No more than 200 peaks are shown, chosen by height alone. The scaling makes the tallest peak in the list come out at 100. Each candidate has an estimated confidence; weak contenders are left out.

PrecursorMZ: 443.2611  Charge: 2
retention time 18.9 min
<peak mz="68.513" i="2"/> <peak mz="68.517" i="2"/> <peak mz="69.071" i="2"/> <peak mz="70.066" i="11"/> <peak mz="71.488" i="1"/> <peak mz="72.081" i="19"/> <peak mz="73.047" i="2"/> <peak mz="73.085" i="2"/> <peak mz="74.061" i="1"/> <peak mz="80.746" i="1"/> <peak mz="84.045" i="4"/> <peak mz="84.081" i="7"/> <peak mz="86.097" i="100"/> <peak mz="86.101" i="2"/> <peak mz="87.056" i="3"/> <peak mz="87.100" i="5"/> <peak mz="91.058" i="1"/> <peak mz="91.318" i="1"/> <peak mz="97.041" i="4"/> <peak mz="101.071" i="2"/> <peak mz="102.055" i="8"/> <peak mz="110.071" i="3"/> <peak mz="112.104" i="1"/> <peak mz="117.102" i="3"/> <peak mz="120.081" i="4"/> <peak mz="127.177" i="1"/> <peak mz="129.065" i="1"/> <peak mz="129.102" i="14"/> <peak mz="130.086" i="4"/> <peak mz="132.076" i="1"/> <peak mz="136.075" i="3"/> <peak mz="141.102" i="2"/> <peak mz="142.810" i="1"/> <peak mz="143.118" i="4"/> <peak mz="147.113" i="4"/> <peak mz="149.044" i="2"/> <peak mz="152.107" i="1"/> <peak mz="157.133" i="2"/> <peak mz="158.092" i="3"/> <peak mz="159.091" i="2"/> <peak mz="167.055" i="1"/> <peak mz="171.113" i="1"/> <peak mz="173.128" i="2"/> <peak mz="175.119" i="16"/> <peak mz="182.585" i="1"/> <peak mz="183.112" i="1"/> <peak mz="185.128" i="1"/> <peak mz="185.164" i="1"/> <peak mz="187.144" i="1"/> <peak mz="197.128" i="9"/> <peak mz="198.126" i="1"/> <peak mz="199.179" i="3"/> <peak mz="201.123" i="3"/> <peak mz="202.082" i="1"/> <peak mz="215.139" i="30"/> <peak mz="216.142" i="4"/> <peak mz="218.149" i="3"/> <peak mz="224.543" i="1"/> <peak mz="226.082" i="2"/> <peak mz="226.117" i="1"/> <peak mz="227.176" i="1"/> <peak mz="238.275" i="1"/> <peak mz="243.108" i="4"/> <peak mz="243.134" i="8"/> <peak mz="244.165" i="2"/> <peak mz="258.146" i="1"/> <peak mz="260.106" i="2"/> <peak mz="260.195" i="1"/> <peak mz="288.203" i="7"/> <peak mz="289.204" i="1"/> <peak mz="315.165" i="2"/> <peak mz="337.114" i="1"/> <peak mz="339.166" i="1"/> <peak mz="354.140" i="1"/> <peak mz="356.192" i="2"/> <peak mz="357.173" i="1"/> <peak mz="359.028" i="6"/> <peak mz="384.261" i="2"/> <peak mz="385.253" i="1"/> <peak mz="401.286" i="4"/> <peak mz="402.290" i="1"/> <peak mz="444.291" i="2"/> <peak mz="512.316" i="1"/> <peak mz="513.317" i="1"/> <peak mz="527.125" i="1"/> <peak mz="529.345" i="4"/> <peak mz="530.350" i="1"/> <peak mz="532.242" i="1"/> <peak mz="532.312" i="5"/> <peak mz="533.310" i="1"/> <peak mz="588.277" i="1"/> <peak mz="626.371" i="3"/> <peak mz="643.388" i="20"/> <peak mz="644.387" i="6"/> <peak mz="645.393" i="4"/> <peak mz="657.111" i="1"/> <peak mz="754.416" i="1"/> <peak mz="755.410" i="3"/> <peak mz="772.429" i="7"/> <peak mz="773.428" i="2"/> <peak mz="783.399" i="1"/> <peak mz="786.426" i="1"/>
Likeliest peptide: LENQLLR, 0.99
Calculated mass: 884.5080 Da | Intensity explained: 59% | Backbone bonds with an ion: 6 of 6 | Order taken from the database: none
Annotated peaks:
imm. E-H2O 84.045
imm. L/I 86.097
imm. N 87.056
imm. L/I iso1 87.100
imm. Q 101.071
imm. E 102.055
y1-NH3 158.092
y1 175.119
internal LL-CO 199.179
a2 215.139
a2 iso1 216.142
internal LL 227.176
internal NQ 243.108
b2 243.134
y2 288.203
y2 iso1 289.204
b3-H2O 339.166
internal NQL 356.192
b3 357.173
y3-NH3 384.261
y3 401.286
y3 iso1 402.290
y4-NH3 512.316
y4 529.345
y4 iso1 530.350
y5 643.388
y5 iso1 644.387
y5 iso2 645.393
y6-H2O 754.416
y6-NH3 755.410
y6 772.429
y6 iso1 773.428

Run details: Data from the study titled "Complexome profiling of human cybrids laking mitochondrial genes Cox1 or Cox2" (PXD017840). Origin (species): Homo sapiens. Sample conditions: run type: fraction series; strain: 143B osteosarcoma-derived cybrid; genotype: lacking mitochondrial MT-CO1 (Cox1); extract: blue-native gel slice, in-gel tryptic digest; fraction: 30. Proteolysis: trypsin. MS/MS on Q Exactive, fragmentation by HCD.